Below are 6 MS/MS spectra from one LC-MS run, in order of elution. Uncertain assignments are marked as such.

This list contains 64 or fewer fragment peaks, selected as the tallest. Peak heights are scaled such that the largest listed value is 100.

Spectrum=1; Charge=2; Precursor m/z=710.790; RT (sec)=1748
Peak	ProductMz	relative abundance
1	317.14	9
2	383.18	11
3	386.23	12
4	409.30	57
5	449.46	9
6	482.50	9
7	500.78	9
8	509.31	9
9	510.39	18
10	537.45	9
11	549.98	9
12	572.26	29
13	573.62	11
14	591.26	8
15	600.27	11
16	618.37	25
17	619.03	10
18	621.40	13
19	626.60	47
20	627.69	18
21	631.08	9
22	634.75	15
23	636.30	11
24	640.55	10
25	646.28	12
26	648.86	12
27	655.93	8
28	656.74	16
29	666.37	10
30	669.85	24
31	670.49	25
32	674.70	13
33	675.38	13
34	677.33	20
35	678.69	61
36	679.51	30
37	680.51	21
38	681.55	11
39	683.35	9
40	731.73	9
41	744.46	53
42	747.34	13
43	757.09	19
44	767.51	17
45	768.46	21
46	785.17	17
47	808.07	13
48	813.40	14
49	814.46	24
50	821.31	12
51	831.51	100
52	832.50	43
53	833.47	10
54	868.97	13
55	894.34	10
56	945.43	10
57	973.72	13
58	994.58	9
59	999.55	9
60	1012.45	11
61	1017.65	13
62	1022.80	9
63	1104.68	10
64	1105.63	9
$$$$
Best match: [Formyl]-C[Carbamidomethyl]QSWSSM[Oxidation]TPHR
Conf.: highly likely, 85%
Next best: another sequence or form, less likely, 15%
PTMs: formylation on the N-terminus, carbamidomethylation on C1 and oxidation on M7
Theoretical neutral mass: 1419.5660 Da
Bond coverage: 6 of 10
Ion assignments:
m/z 409.30: y_3
m/z 510.39: y_4
m/z 744.46: y_6
m/z 831.51: y_7
m/z 1017.65: y_8
m/z 509.31: y_8++
m/z 1104.68: y_9
m/z 317.14: b_2
m/z 677.33: b_5
m/z 1012.45: b_8
m/z 814.46: y_7-NH3
m/z 999.55: y_8-H2O
m/z 386.23: b_3-H2O
m/z 572.26: b_4-H2O
m/z 747.34: b_6-NH3
m/z 894.34: b_7-NH3
m/z 832.50: y_7 iso1
m/z 1105.63: y_9 iso1

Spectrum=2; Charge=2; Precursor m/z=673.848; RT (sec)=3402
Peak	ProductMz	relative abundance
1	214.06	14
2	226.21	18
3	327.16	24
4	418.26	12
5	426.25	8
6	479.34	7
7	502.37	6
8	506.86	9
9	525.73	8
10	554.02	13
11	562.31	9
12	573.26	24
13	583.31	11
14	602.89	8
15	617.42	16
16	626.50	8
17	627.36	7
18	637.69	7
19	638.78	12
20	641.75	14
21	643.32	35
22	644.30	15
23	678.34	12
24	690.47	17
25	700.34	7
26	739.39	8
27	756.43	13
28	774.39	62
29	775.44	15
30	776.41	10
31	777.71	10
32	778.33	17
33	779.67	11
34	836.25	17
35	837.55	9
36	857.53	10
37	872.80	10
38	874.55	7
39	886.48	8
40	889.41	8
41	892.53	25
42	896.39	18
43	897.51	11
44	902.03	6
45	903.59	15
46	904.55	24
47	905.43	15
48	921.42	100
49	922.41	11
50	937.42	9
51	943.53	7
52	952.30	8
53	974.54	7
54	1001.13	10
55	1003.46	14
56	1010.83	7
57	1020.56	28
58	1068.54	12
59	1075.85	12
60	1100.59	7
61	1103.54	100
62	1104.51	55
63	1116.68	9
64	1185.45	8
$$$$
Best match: [Formyl]-GQIVFMNREPK
Conf.: highly likely, 85%
Next best: another sequence or form, less likely, 15%
PTMs: formylation on the N-terminus
Theoretical neutral mass: 1345.6813 Da
Bond coverage: 7 of 10
Ion assignments:
m/z 643.32: y_5
m/z 774.39: y_6
m/z 921.42: y_7
m/z 1020.56: y_8
m/z 214.06: b_2
m/z 327.16: b_3
m/z 426.25: b_4
m/z 573.26: b_5
m/z 974.54: b_8
m/z 1103.54: b_9
m/z 226.21: y_2-H2O
m/z 1003.46: y_8-NH3
m/z 644.30: y_5 iso1
m/z 775.44: y_6 iso1
m/z 922.41: y_7 iso1
m/z 1104.51: b_9 iso1

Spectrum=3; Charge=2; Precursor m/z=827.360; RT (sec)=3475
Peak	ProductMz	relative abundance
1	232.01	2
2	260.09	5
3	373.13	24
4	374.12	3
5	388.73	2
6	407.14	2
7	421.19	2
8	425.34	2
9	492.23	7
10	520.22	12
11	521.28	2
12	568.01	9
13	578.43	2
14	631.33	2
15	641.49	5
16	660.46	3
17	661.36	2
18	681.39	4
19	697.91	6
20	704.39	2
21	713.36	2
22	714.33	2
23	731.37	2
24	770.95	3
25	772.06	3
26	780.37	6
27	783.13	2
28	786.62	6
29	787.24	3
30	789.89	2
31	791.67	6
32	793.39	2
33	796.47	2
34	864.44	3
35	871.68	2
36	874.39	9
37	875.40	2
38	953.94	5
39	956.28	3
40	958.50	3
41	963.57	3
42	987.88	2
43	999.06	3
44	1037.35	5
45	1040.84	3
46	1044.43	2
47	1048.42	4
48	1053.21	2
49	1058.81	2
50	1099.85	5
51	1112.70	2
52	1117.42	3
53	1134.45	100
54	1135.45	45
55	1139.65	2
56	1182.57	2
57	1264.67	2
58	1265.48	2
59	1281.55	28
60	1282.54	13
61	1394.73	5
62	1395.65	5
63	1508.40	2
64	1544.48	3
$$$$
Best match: C[Carbamidomethyl]VLFPYGGC[Carbamidomethyl]QGNGN[Ammonia-loss]K
Conf.: less likely, 20%
Next best: C[Carbamidomethyl]VLFPYGGC[Carbamidomethyl]QGN[Ammonia-loss]GNK, less likely, 20%; another sequence or form, about even, 60%
The fragments leave the site open.
Ion assignments, assuming the first:
m/z 874.39: y_9
m/z 1037.35: y_10
m/z 1134.45: y_11
m/z 568.01: y_11++
m/z 1281.55: y_12
m/z 641.49: y_12++
m/z 1394.73: y_13
m/z 697.91: y_13++
m/z 260.09: b_2
m/z 373.13: b_3
m/z 520.22: b_4
m/z 780.37: b_6
m/z 1182.57: b_10
m/z 1117.42: y_11-NH3
m/z 492.23: a_4
m/z 374.12: b_3 iso1
m/z 521.28: b_4 iso1
m/z 875.40: y_9 iso1
m/z 1135.45: y_11 iso1
m/z 1282.54: y_12 iso1
m/z 1395.65: y_13 iso1

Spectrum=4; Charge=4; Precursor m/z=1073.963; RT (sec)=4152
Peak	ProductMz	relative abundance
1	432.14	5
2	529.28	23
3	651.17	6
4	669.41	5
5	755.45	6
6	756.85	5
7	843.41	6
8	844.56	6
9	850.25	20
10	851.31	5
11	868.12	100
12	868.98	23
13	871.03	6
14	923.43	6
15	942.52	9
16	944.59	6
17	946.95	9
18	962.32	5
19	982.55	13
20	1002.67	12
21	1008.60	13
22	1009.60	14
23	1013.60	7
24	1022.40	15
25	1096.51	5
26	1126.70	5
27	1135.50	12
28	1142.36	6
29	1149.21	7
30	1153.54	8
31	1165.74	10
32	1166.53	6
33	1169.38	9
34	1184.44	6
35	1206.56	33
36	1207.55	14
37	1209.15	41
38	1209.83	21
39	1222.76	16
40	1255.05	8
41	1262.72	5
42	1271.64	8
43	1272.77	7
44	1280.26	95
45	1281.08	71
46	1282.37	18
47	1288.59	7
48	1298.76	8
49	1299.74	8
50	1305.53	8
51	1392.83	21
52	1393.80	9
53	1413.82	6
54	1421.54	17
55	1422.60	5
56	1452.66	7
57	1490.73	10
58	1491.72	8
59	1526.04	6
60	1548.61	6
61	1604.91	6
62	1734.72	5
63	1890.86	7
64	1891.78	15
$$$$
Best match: unidentified

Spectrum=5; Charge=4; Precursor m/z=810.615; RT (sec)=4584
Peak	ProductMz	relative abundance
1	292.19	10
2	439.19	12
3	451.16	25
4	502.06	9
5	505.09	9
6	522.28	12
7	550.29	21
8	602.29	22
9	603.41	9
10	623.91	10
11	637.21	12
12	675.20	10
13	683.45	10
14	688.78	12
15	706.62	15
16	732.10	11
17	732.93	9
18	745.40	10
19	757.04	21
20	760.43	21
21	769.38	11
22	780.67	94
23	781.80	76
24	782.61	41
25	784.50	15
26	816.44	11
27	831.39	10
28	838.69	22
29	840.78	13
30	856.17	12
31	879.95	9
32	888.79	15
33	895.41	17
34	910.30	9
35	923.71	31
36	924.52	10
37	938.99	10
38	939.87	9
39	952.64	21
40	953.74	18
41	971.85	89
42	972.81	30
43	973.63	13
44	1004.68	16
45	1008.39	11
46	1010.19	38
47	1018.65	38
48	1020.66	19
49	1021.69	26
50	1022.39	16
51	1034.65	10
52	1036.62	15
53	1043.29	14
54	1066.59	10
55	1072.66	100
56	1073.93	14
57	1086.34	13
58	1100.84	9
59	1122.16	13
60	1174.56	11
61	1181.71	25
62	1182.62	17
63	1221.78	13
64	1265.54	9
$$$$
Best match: NPDGSERPWC[Carbamidomethyl]YTTDPQIEREFC[Carbamidomethyl]DLPR as its M+1 isotope
Conf.: almost certain, 98%
PTMs: carbamidomethylation on C10 and carbamidomethylation on C22
Theoretical neutral mass: 3237.4244 Da
Bond coverage: 7 of 25
Ion assignments:
m/z 780.67: y_12++
m/z 938.99: y_15++
m/z 1020.66: y_16++
m/z 1100.84: y_17++
m/z 923.71: y_21+++
m/z 971.85: y_23+++
m/z 1073.93: b_18++
m/z 888.79: b_15++ or y_14++
m/z 1022.39: b_9-NH3 or b_25+++

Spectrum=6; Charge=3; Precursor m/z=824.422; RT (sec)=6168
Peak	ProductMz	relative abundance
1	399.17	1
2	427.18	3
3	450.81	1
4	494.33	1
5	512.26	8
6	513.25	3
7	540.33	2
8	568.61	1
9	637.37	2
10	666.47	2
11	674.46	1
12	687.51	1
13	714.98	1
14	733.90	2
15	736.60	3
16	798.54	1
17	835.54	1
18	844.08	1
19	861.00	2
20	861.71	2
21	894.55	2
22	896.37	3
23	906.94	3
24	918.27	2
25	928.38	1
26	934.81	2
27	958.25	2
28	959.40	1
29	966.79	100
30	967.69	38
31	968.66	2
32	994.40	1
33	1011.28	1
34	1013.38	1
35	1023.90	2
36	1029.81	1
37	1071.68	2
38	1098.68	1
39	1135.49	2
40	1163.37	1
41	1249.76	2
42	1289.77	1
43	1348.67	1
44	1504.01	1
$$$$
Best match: C[Pyro-carbamidomethyl]EGPIPDVTFELLREGETKAVK
Conf.: about even, 40%
Next best: another sequence or form, about even, 60%
Ion assignments:
m/z 966.79: y_17++
m/z 427.18: b_4
m/z 637.37: b_6
m/z 512.26: a_5

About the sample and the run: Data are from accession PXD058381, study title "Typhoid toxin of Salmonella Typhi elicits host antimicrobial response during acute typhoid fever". The specimen is from Homo sapiens. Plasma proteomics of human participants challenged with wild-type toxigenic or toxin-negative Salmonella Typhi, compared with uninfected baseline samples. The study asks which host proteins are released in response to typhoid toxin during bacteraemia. Recorded for this sample: material: blood plasma, immunodepleted of 14 abundant proteins. The digest was prepared with trypsin. Recorded with CID fragmentation (instrument: LTQ Orbitrap Elite). Low-resolution MS/MS; allow 0.5 m/z on fragment masses.